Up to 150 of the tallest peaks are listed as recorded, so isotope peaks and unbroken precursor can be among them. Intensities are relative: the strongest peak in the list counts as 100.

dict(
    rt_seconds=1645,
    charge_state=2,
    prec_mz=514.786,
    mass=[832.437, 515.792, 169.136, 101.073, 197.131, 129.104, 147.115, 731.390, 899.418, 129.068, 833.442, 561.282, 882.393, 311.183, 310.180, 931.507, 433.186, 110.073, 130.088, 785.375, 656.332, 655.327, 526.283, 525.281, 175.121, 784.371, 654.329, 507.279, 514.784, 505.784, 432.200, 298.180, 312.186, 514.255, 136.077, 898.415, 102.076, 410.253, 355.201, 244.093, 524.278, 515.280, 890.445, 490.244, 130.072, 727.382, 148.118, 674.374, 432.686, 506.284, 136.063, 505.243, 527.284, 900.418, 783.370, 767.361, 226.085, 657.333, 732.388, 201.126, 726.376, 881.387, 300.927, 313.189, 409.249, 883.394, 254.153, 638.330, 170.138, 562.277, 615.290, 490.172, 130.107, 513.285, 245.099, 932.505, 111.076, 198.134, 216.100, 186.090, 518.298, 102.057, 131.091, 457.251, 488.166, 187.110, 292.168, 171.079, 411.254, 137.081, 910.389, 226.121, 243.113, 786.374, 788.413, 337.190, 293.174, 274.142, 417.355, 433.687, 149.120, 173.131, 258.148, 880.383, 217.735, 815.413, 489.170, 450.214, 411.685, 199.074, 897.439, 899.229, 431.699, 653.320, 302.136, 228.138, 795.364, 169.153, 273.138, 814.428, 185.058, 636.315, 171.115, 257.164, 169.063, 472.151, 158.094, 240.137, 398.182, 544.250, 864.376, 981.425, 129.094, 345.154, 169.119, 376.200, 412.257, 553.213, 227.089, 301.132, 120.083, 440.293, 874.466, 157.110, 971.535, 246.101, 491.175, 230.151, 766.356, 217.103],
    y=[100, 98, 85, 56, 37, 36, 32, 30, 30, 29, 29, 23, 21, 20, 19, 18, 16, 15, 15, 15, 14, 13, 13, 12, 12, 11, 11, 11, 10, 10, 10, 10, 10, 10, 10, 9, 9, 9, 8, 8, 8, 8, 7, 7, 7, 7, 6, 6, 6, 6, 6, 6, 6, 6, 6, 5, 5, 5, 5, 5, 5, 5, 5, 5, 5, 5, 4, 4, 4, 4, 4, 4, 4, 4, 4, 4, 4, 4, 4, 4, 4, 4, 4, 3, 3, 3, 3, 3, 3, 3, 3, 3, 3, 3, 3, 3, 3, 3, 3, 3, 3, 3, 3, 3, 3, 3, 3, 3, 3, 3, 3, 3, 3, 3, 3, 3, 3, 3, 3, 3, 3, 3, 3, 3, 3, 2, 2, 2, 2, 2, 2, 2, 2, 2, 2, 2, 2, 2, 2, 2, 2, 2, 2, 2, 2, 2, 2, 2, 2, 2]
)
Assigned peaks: y1 175.121; y3 376.200; y4 490.244; y5 561.282; y7 731.390; y8 832.437; y9 931.507; b2 197.131; b3 298.180; b4 355.201; y1-H2O 157.110; y1-NH3 158.094; y5-NH3 544.250; y8-H2O 814.428; y8-NH3 815.413; y9-H2O++ 457.251; b4-H2O 337.190; a2 169.136; parent-H2O++ 505.784; parent++ 514.784; int VTG-H2O 240.137; int VTG 258.148; a2 isotope 170.138; b2 isotope 198.134; parent-H2O++ isotope 506.284; y7 isotope 732.388; y8 isotope 833.442; y9 isotope 932.505
Rank 1: PVTGIANSNR, 99%
Intensity explained: 32%
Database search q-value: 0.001
Precursor neutral mass: 1027.557 Da

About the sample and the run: Peptides were generated by digestion with trypsin. Tandem mass spectra were obtained on Q Exactive HF-X by means of HCD fragmentation.